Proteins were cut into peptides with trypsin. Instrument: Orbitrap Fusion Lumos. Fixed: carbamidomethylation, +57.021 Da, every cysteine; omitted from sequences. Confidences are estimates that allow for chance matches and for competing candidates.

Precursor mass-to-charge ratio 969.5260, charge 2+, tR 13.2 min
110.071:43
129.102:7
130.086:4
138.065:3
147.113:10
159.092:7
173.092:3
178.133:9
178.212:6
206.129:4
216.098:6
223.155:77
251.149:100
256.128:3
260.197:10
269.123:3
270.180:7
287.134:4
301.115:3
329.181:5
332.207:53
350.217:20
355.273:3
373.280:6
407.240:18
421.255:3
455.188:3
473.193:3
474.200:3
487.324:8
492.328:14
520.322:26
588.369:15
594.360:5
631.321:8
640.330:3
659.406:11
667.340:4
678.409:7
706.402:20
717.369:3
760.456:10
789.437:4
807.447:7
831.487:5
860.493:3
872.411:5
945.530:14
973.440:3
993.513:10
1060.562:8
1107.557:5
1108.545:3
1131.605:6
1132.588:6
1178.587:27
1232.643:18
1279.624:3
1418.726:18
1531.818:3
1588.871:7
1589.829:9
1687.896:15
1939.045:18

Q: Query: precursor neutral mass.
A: From (m/z − 1.00728) × 2 we get 1937.037 Da.

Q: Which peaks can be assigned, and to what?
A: 110.071 is immonium H, 129.102 is y1-H2O, 130.086 is y1-NH3, 147.113 is y1, 159.092 is immonium W, 173.092 is internal TA, 216.098 is internal TN, 223.155 is a2, 251.149 is b2, 260.197 is y2, 269.123 is internal NAT-H2O, 270.180 is internal LVG, 287.134 is internal NAT, 301.115 is internal ADN, 329.181 is internal TNL, 332.207 is b3-H2O, 350.217 is b3, 373.280 is y3, 407.240 is b4, 474.200 is internal WTAD, 487.324 is y4, 492.328 is a5, 520.322 is b5, 588.369 is y5, 631.321 is b12-H2O++, 640.330 is b12++, 659.406 is y6, 678.409 is a6, 706.402 is b6, 717.369 is b14-H2O++, 760.456 is y7, 789.437 is b7-H2O, 807.447 is b7, 831.487 is y8, 945.530 is y9, 993.513 is b9, 1060.562 is y10, 1107.557 is b10, 1131.605 is y11, 1178.587 is b11, 1232.643 is y12, 1418.726 is y13, 1531.818 is y14, 1687.896 is y16

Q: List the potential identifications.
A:
- HLVGLWTADNATATNLLK: 99%

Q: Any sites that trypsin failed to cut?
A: None were missed.

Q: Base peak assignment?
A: m/z 251.149 is assigned as b2, that is, the first 2 residues (HL), charge 1+.